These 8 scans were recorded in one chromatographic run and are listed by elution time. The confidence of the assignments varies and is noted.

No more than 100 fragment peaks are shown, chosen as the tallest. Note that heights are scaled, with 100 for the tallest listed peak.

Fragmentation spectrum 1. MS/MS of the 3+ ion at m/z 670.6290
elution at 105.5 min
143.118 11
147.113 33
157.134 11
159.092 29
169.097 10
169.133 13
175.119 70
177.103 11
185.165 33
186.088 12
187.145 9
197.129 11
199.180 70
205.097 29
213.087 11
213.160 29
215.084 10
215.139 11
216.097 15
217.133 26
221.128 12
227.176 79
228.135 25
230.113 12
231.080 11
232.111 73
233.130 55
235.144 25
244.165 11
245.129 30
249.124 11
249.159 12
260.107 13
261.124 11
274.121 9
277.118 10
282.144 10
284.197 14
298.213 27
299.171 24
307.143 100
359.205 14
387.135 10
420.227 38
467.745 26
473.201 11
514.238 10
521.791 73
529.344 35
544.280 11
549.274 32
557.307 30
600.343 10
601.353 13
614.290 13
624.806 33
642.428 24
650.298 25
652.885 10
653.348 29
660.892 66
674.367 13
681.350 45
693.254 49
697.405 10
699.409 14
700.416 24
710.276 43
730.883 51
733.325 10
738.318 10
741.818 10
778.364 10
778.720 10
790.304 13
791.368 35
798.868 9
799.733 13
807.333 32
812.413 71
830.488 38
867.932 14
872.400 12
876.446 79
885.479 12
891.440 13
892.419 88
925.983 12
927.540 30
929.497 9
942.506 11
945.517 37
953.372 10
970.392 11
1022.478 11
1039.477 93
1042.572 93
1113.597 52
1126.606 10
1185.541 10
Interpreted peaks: 147.11 y_1 +K, 307.14 y_2 +C[Carbamidomethyl], 420.23 y_3 +I, 549.27 y_4 +E, 791.37 y_6 +NQ, 892.42 y_7 +T, 1039.48 y_8 +F, 650.30 y_10(2+) +PY, 205.10 b_2 +FG, 710.28 b_6, 807.33 b_7 +P, 970.39 b_8 +Y, 693.25 b_6-17, 790.30 b_7-17, 953.37 b_8-17, 177.10 a_2, 473.20 internal TNQE
Assignment: FGFEDNPYFTNQEIC[Carbamidomethyl]K with an M+1 precursor
Match confidence: 99%

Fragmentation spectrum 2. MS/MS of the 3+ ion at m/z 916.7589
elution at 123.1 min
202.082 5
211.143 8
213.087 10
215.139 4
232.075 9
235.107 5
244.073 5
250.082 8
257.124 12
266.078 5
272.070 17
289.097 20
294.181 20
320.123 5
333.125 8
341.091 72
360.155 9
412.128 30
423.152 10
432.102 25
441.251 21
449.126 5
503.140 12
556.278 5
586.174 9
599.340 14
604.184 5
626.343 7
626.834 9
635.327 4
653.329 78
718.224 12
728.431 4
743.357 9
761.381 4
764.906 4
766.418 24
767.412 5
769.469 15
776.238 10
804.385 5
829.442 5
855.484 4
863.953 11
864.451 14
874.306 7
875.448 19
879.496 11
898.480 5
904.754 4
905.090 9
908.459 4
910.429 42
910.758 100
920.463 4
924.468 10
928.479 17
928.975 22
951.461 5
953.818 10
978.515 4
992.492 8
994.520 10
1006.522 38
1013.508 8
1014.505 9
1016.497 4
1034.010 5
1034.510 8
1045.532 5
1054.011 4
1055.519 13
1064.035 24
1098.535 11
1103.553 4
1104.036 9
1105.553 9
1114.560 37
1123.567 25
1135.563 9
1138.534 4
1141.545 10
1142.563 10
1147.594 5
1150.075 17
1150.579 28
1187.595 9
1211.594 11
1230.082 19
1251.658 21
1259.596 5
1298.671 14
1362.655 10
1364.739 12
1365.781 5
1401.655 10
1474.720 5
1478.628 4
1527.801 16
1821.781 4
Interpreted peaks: 294.18 y_2 +FK, 441.25 y_3 +F, 556.28 y_4 +D, 653.33 y_5 +P, 766.42 y_6 +L, 879.50 y_7 +I, 994.52 y_8 +D, 1123.57 y_9 +E, 1251.66 y_10 +K, 626.34 y_10(2+), 1364.74 y_11 +I, 1527.80 y_12 +Y, 863.95 y_14(2+) +AQ, 928.48 y_15(2+) +E, 1006.52 y_17(2+) +GV, 1064.04 y_18(2+) +D, 1114.56 y_19(2+) +T, 1150.08 y_20(2+) +A, 1230.08 y_21(2+) +C[Carbamidomethyl], 289.10 b_2 +QC[Carbamidomethyl], 449.13 b_3 +C[Carbamidomethyl], 635.33 y_5-18, 1105.55 y_9-18, 1055.52 y_18-17(2+), 272.07 b_2-17, 432.10 b_3-17, 503.14 b_4-17, 604.18 b_5-17, 718.22 b_6-18, 776.24 b_7-17, 874.31 b_8-18, 910.43 precursor-18(3+), 910.76 precursor-17(3+), 211.14 internal LP, 213.09 internal PD, 232.08 internal C[Carbamidomethyl]A, 333.13 internal C[Carbamidomethyl]AT, 360.16 internal PDF, 864.45 y_14(2+) 13C, 928.98 y_15(2+) 13C, 1150.58 y_20(2+) 13C
Assignment: QC[Carbamidomethyl]C[Carbamidomethyl]ATDGVEAQYIKEDILPDFFK with an M+1 precursor
Match confidence: 99%

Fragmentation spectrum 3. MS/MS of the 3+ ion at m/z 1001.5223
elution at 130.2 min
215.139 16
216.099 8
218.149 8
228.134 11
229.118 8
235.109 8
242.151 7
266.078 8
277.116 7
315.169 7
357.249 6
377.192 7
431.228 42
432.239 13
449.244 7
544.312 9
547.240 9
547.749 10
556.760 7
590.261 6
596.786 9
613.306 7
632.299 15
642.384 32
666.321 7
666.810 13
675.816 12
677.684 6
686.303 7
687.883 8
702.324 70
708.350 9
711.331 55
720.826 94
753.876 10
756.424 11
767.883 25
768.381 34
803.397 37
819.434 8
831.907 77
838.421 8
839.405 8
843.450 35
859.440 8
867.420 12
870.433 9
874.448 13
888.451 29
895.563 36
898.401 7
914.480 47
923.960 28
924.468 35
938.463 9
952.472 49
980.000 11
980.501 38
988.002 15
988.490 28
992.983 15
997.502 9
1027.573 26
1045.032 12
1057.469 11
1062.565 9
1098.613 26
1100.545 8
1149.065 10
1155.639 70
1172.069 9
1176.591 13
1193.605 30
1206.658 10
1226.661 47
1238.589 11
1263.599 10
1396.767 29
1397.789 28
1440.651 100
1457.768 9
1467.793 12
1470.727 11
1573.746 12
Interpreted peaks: 218.15 y_2 +AK, 432.24 y_4 +DV, 642.38 y_6 +PI, 756.42 y_7 +N, 843.45 y_8 +S, 914.48 y_9 +A, 1027.57 y_10 +I, 1098.61 y_11 +A, 1155.64 y_12 +G, 1226.66 y_13 +A, 1396.77 y_15 +GL, 1467.79 y_16 +A, 547.24 b_10(2+), 596.79 b_11(2+) +V, 1263.60 b_12 +A, 632.30 b_12(2+), 675.82 b_13(2+) +S, 711.33 b_14(2+) +A, 767.88 b_15(2+) +I, 803.40 b_16(2+) +A, 831.91 b_17(2+) +G, 888.45 b_18(2+) +L, 923.96 b_19(2+) +A, 952.47 b_20(2+) +G, 988.00 b_21(2+) +A, 449.24 y_9-17(2+), 666.81 b_13-18(2+), 702.32 b_14-18(2+), 1172.07 b_25-17(2+), 229.12 internal ID, 242.15 internal IAG, 768.38 b_15(2+) 13C, 924.47 b_19(2+) 13C
Assignment: LMGDHPGTHFVASAIAGLAGAIASNPIDVAK with an M+1 precursor
Match confidence: 99%

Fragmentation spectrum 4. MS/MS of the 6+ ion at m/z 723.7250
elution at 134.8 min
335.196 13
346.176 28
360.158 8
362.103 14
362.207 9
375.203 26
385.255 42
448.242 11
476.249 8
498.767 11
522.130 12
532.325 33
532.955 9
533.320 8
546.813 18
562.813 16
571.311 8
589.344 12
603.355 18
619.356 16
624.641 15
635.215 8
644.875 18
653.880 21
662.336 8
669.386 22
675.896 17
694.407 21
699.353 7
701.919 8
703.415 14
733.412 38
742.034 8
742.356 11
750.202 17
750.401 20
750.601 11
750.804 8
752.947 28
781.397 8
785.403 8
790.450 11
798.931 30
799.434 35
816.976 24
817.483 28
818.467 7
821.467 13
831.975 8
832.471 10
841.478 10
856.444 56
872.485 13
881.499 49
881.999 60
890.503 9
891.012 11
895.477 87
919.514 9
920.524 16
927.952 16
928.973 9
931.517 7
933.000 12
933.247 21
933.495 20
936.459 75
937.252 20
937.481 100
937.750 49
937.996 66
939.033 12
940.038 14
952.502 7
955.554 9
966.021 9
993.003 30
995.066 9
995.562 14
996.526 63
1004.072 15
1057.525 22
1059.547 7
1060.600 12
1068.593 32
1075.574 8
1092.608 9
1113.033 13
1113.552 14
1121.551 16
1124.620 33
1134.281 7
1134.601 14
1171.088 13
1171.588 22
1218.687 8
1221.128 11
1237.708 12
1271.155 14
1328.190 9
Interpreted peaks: 385.26 y_3 +PIR, 532.33 y_4 +F, 669.39 y_5 +H, 335.20 y_5(2+), 895.48 y_7 +PE, 448.24 y_7(2+), 996.53 y_8 +T, 498.77 y_8(2+), 1124.62 y_9 +K, 562.81 y_9(2+), 1237.71 y_10 +L, 619.36 y_10(2+), 675.90 y_11(2+) +L, 733.41 y_12(2+) +D, 798.93 y_13(2+) +M, 532.96 y_13(3+), 856.44 y_14(2+) +D, 936.46 y_15(2+) +C[Carbamidomethyl], 624.64 y_15(3+), 993.00 y_16(2+) +L, 662.34 y_16(3+), 1057.53 y_17(2+) +E, 1121.55 y_18(2+) +Q, 1171.09 y_19(2+) +V, 1271.16 y_21(2+) +TV, 1134.28 y_29(3+), 362.21 b_3 +TLF, 476.25 b_4 +N, 781.40 y_6-17, 927.95 y_15-17(2+), 1113.03 y_18-17(2+), 831.98 b_15-18(2+), 832.47 b_15-17(2+), 939.03 b_17-18(2+), 346.18 internal PFT, 360.16 internal MDL, 362.10 internal DMD, 375.20 internal LFN, 522.13 internal C[Carbamidomethyl]DMD, 799.43 y_13(2+) 13C, 1171.59 y_19(2+) 13C
Assignment: TLFNIPFTPKVTLAHLTVVQELC[Carbamidomethyl]DMDLLKTPEHFPIR with an M+3 precursor
Match confidence: 98%

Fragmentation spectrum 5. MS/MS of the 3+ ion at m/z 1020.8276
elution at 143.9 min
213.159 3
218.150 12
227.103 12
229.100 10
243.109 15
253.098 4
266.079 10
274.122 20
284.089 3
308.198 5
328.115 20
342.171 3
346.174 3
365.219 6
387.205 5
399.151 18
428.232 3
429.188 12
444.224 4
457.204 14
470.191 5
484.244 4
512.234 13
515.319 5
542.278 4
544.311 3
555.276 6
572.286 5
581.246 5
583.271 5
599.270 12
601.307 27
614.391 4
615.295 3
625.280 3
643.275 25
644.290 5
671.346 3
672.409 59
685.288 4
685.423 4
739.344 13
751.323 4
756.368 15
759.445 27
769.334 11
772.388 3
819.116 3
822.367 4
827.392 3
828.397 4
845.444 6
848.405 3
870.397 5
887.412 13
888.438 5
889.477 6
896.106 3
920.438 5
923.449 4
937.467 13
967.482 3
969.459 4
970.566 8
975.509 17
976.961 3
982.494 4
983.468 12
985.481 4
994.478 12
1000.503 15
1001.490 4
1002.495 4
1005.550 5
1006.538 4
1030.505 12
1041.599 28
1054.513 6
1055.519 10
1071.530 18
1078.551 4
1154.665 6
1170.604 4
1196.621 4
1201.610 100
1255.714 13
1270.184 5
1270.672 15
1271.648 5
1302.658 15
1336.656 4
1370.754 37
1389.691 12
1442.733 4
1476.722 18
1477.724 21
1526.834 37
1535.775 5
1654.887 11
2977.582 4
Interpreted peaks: 218.15 y_2 +AK, 365.22 y_3 +F, 672.41 y_6 +PPL, 759.45 y_7 +S, 975.51 y_9 +SE, 1201.61 y_11 +PE, 601.31 y_11(2+), 1302.66 y_12 +T, 1389.69 y_13 +S, 1476.72 y_14 +S, 888.44 y_17(2+) +DAL, 994.48 y_19(2+) +PD, 457.20 b_4, 756.37 b_6 +WI, 887.41 b_7 +M, 1071.53 b_9 +LA, 985.48 y_19-18(2+), 739.34 b_6-17, 983.47 b_8-17, 227.10 internal PE, 243.11 internal NQ, 308.20 internal PPL, 328.12 internal PDD, 399.15 internal APDD, 428.23 internal QWI, 429.19 internal NQW, 512.23 internal PDDAL, 599.27 internal PDDALS, 1477.72 y_14 13C
Assignment: DVNQWIMLAPDDALSSTPESESPPLFAK with an M+2 precursor
Match confidence: 99%

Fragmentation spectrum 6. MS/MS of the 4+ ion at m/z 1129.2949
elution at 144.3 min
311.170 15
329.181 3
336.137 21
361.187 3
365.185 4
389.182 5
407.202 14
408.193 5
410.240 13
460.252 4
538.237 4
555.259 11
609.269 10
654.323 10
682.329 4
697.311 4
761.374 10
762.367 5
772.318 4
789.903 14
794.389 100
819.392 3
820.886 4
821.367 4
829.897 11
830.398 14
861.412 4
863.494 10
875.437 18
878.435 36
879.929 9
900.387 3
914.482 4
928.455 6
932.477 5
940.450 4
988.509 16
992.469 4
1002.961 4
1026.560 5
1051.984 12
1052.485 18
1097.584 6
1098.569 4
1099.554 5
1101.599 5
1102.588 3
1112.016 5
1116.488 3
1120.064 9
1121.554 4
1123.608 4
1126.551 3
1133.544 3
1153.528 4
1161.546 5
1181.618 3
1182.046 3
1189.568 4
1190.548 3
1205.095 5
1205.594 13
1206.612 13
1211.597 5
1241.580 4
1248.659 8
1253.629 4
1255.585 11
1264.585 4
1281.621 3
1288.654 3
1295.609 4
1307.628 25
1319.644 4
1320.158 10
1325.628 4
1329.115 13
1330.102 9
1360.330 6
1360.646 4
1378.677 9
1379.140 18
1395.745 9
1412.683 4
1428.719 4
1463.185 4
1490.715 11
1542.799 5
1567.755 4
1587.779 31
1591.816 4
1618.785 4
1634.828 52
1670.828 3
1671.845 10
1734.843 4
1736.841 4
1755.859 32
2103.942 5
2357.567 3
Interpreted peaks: 682.33 y_5, 819.39 y_6 +H, 932.48 y_7 +I, 1189.57 y_9 +QE, 1490.72 y_12 +PGF, 1587.78 y_13 +P, 794.39 y_13(2+), 829.90 y_14(2+) +A, 1755.86 y_15 +P, 878.44 y_15(2+), 1205.10 y_20(2+), 336.14 b_3 +MFG, 900.39 b_16(2+), 1051.98 b_19(2+) +GFV, 1182.05 b_21(2+) +PY, 1255.59 b_22(2+) +F, 1329.12 b_23(2+) +F, 914.48 y_7-18, 1319.64 y_10-17, 389.18 internal GVTM, 408.19 internal PYF, 555.26 internal PYFF, 654.32 internal PYFFV, 830.40 y_14(2+) 13C, 1052.49 b_19(2+) 13C, 1205.59 y_20(2+) 13C
Assignment: MFGVTMDGNSVLC[Carbamidomethyl]HIHGFVPYFFVPAPPGFQEIHC[Carbamidomethyl]SLFR with an M+3 precursor
Match confidence: 80%
Other contenders: MFGVTMDGN[Deamidated]SVLC[Carbamidomethyl]HIHGFVPYFFVPAPPGFQEIHC[Carbamidomethyl]SLFR with an M+2 precursor, probability 5%
Either deamidation, or the instrument picked a heavier isotope.

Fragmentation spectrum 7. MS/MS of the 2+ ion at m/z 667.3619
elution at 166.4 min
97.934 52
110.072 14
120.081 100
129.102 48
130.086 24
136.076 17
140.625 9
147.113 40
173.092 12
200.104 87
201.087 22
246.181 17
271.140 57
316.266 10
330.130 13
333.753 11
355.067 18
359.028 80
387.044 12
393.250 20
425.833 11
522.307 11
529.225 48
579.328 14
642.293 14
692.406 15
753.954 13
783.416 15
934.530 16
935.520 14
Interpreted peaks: 147.11 y_1 +K, 246.18 y_2 +V, 393.25 y_3 +F, 579.33 y_4 +W, 692.41 y_5 +L, 934.53 y_7 +EL, 200.10 b_2 +[Carbamyl]-GV, 271.14 b_3 +A, 529.23 b_5 +EE, 129.10 y_1-18, 130.09 y_1-17, 173.09 internal AE-28, 201.09 internal AE, 330.13 internal AEE, 120.08 imm F
Assignment: [Carbamyl]-GVAEELLWFVK
Match confidence: 90%

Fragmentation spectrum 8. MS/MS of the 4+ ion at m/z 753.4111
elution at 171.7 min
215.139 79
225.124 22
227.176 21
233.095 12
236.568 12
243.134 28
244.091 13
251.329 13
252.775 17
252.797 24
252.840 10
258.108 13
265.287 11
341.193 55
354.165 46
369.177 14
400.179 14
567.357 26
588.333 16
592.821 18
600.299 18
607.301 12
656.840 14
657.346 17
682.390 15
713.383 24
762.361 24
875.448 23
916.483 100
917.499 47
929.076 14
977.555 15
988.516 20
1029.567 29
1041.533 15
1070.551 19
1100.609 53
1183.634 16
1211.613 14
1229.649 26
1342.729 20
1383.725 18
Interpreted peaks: 341.19 y_3 +HGK, 567.36 y_5 +II, 682.39 y_6 +D, 916.48 y_8 +YA, 1029.57 y_9 +I, 1100.61 y_10 +A, 1229.65 y_11 +E, 1342.73 y_12 +I, 243.13 b_2 +EL, 225.12 b_2-18, 354.17 b_3-18, 215.14 a_2, 227.18 internal LI
Assignment: ELEISNLRELEDLIIEAIYADIIHGK with an M+1 precursor
Match confidence: 90%

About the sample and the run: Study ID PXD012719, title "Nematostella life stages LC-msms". The origin of the sample is Nematostella vectensis. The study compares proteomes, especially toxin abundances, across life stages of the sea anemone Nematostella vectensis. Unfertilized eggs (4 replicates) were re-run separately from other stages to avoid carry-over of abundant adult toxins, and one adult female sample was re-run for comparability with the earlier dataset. Proteolysis was carried out with trypsin. How were the spectra acquired? On Q Exactive, using HCD.